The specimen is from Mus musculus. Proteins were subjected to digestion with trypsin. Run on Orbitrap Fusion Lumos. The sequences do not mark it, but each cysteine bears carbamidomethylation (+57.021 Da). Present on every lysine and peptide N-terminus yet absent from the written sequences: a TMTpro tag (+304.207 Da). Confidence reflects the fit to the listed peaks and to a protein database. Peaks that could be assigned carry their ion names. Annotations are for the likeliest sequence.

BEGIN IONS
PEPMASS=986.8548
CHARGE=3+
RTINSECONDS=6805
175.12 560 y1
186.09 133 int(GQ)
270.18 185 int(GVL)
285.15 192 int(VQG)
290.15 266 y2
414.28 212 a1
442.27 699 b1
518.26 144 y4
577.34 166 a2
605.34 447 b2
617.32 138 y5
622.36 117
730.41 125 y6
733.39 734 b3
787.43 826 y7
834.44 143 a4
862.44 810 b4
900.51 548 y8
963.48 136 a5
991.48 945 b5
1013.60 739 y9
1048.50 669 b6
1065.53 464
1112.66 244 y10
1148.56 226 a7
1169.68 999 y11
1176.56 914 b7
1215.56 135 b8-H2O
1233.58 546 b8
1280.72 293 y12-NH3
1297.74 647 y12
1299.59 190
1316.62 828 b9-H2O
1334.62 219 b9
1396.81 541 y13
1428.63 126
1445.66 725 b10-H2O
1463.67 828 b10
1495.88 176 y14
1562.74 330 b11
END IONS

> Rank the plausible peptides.
HYQEEGQGTEVVQGVLLGLVVEDR [firm]

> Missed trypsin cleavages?
No missed sites.

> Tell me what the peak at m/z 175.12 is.
The identity of the m/z 175.12 peak is y1: the last residue (R), charge 1+.